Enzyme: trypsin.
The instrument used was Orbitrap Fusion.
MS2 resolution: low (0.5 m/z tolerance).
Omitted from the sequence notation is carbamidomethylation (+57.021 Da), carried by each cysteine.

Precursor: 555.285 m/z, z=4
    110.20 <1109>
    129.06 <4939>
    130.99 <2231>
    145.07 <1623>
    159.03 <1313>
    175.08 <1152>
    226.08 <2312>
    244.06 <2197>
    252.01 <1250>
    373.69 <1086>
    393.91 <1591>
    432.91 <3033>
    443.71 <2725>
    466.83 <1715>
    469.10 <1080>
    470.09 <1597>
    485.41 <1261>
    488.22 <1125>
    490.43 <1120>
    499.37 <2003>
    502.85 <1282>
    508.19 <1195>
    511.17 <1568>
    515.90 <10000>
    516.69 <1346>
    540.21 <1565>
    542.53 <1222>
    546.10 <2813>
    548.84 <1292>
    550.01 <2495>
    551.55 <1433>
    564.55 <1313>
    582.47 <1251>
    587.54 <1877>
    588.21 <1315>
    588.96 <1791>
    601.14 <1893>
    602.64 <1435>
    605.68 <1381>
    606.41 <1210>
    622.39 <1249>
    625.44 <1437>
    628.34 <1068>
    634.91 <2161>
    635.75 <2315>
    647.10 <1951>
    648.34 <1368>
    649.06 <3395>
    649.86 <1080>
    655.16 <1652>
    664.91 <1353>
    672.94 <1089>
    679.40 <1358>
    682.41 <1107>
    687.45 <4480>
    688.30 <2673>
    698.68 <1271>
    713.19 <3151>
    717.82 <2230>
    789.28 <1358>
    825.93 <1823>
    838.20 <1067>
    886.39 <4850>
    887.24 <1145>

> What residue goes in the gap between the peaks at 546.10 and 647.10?
The two peaks differ by 101.00; this matches threonine (T), residue mass 101.05.

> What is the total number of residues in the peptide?
22 residues.

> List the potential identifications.
SAPPSQPKEPANKPAATNGEAR
Certainty: confident, 99%
Also possible: none in contention

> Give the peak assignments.
130.99	a2
159.03	b2
175.08	y1
432.91	y13+++
546.10	y5
602.64	b12++
647.10	y6
649.06	y13++
687.45	y20+++
713.19	y14++
789.28	y8
825.93	y16++
886.39	y9
887.24	y9 13C

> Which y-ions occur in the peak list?
y1, y5, y6, y8, y9, y13, y14, y16 and y20.